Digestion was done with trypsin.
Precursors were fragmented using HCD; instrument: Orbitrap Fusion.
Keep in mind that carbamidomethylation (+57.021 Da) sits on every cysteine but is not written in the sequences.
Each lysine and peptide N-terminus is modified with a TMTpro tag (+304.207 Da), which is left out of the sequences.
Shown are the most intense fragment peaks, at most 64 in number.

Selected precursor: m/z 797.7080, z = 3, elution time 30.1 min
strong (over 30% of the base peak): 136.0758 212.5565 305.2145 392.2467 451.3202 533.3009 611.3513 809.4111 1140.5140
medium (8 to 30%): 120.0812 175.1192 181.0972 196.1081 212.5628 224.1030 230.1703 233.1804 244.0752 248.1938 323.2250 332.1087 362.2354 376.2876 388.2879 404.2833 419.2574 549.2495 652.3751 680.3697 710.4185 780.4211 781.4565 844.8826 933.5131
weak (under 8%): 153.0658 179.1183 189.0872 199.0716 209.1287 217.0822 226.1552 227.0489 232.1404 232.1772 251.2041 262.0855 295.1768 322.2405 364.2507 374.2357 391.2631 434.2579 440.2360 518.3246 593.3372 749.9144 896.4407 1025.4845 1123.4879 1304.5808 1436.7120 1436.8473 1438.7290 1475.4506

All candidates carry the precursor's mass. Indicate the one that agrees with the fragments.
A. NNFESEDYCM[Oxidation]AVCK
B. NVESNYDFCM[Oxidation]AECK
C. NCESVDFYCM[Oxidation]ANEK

Candidate A: NNFESEDYCM[Oxidation]AVCK. Match counts for b and y ions: 11 for A, 4 for B and 2 for C.

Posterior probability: 90%
Labelled peaks:
451.3202: y1
611.3513: y2
710.4185: y3
781.4565: y4
419.2574: b1
533.3009: b2
680.3697: b3
809.4111: b4
896.4407: b5
1025.4845: b6
1140.5140: b7
593.3372: y2-H2O
1123.4879: b7-NH3
391.2631: a1
652.3751: a3
189.0872: int ES-CO
199.0716: int ES-H2O
217.0822: int ES
332.1087: int SED
120.0812: immonium F
136.0758: immonium Y
305.2145: whole tag